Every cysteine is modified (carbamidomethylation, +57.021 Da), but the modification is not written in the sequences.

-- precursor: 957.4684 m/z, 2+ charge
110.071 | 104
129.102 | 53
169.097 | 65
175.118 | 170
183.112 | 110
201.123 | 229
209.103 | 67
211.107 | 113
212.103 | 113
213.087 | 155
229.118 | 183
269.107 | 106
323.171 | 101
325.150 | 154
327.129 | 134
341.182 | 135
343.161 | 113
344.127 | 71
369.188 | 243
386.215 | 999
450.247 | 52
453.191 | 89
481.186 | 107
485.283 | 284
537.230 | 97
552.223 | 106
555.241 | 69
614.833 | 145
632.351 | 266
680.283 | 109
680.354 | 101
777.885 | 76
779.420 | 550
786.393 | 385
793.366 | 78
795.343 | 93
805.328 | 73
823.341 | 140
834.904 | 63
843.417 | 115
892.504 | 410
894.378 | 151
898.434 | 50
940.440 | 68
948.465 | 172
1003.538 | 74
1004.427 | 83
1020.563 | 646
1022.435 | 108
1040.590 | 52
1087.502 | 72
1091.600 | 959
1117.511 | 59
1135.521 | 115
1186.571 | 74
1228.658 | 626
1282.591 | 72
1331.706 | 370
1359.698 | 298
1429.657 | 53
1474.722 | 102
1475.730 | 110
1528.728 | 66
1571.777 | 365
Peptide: EVNPDMHAQIFFVPNR
Chance of being right: 99%
Runners-up: nothing close
Elemental formula: C86H128N24O24S
Theoretical neutral mass: 1912.9254 Da
Mass error: -1.6 ppm
Explained intensity: 89%
Backbone bonds with an ion: 13 of 15
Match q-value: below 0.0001
Order taken from the database: E1-V2, P14-N15
Fragment ions: y1 (175.12), y3 (386.22), y4 (485.28), y5 (632.35), y6 (779.42), y7 (892.50), y8 (1020.56), y9 (1091.60), y10 (1228.66), y10++ (614.83), y11 (1359.70), y11++ (680.35), y12 (1474.72), y13 (1571.78), y13++ (786.39), y14++ (843.42), b2 (229.12), b3 (343.16), b5 (555.24), b7 (823.34), b8 (894.38), b9 (1022.44), b10 (1135.52), b11 (1282.59), b12 (1429.66), b13 (1528.73), y3-NH3 (369.19), y8-NH3 (1003.54), y13-NH3++ (777.89), y14-NH3++ (834.90), b2-H2O (211.11), b3-H2O (325.15), b5-H2O (537.23), b7-H2O (805.33), b9-H2O (1004.43), b10-H2O (1117.51), a2 (201.12), a7 (795.34), prec-H2O++ (948.47), HA internal (209.10), NP internal (212.10), PD internal (213.09), MH internal (269.11), NPD internal (327.13), PDM internal (344.13), HAQI internal (450.25), PDMH internal (481.19), PDMHA internal (552.22), PDMHAQ internal (680.28), immonium H (110.07), y12 isotope (1475.73)

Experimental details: organism=Prevotella intermedia ATCC 25611 = DSM 20706. Conditions of this sample: strain: ATCC 25611. Enzyme used for proteolysis: trypsin. The instrument used was Orbitrap Fusion Lumos.